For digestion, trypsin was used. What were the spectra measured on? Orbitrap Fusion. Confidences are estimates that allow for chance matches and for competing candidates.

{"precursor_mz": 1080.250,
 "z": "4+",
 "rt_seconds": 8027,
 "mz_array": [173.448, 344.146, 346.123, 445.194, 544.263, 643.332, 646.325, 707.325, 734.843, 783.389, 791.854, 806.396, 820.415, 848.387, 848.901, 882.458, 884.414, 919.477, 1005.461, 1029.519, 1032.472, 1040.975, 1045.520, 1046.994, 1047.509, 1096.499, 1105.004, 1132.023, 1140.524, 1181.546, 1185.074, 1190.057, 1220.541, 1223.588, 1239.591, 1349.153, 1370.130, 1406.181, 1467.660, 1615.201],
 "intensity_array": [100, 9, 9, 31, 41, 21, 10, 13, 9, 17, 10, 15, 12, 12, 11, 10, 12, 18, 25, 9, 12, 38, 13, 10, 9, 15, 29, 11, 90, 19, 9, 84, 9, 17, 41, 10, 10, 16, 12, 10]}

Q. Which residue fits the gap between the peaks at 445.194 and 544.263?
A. gap=99.069; residue=valine (V); residue mass=99.068

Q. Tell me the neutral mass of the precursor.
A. That works out to 4316.971 Da: (m/z − 1.00728) × 4.

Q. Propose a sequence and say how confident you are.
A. VTDEVVYLTADEEDNFVVAQANEALDEDGHFVHNNVSGR
Confidence: firm

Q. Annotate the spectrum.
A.
- y6, 646.33
- y7, 783.39
- y8, 882.46
- y9, 1029.52
- y11, 1223.59
- y13, 1467.66
- y14++, 791.85
- y15++, 848.39
- y18++, 1005.46
- y19++, 1040.98
- y20++, 1105.00
- y21++, 1140.52
- y22++, 1190.06
- y23++, 1239.59
- y25++, 1370.13
- b4, 445.19
- b5, 544.26
- b6, 643.33
- b7, 806.40
- b8, 919.48
- y19-NH3++, 1032.47
- y20-NH3++, 1096.50
- y21-NH3++, 1132.02
- y22-NH3++, 1181.55
- internal DEV, 344.15
- internal TDE, 346.12

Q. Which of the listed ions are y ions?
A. y6, y7, y8, y9, y11, y13, y14, y15, y18, y19, y20, y21, y22, y23 and y25.

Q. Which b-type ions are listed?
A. b4, b5, b6, b7 and b8.